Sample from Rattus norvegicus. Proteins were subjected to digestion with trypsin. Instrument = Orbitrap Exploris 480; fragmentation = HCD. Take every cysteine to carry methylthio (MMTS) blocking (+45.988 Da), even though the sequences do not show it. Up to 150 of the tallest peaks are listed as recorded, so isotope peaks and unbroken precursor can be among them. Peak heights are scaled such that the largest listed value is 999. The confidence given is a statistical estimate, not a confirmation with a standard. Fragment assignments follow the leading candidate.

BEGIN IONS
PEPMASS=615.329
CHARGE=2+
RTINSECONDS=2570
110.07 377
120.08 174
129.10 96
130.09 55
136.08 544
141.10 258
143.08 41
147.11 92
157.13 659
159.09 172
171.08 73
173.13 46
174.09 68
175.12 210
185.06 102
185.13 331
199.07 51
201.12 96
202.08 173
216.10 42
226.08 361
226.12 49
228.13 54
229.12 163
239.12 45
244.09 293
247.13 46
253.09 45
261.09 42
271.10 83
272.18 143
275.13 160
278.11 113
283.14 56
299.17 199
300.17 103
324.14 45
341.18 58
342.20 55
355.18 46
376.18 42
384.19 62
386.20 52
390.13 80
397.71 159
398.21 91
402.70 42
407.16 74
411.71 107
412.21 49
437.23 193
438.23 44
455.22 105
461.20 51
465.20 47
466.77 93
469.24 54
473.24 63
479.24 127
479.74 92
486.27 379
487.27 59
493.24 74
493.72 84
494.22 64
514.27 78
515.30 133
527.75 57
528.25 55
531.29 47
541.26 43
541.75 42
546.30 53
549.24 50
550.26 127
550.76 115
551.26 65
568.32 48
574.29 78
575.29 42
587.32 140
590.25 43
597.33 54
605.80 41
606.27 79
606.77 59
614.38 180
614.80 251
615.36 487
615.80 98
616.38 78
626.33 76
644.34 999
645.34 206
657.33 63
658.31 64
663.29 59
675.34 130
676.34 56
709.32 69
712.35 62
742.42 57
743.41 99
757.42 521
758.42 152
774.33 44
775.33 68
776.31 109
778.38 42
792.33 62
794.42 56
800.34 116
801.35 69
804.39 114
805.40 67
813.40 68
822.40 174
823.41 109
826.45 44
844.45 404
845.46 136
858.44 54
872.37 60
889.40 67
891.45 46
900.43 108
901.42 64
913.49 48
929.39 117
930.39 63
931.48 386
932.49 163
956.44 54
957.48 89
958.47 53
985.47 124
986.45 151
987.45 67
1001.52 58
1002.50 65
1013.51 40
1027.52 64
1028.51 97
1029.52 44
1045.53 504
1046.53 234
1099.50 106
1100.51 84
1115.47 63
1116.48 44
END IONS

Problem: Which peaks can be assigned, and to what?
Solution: 175.12 y1, 486.27 y4, 587.32 y5, 644.34 y6, 757.42 y7, 844.45 y8, 931.48 y9, 1045.53 y10, 185.13 b2, 299.17 b3, 386.20 b4, 473.24 b5, 469.24 y4-17, 826.45 y8-18, 1027.52 y10-18, 1028.51 y10-17, 514.27 y10-18^2, 455.22 b5-18, 157.13 a2, 487.27 y4 13C, 645.34 y6 13C, 758.42 y7 13C, 845.46 y8 13C, 932.49 y9 13C, 1046.53 y10 13C

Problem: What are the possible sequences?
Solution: {"AINSSLGTPVDR": 0.99}

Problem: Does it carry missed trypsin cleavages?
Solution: Zero missed sites.

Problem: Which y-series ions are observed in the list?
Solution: y1, y4, y5, y6, y7, y8, y9 and y10.

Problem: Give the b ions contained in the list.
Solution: b2, b3, b4 and b5.

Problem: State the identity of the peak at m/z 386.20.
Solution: Peak at m/z 386.20, assigned b4: the first 4 residues (AINS), charge 1+.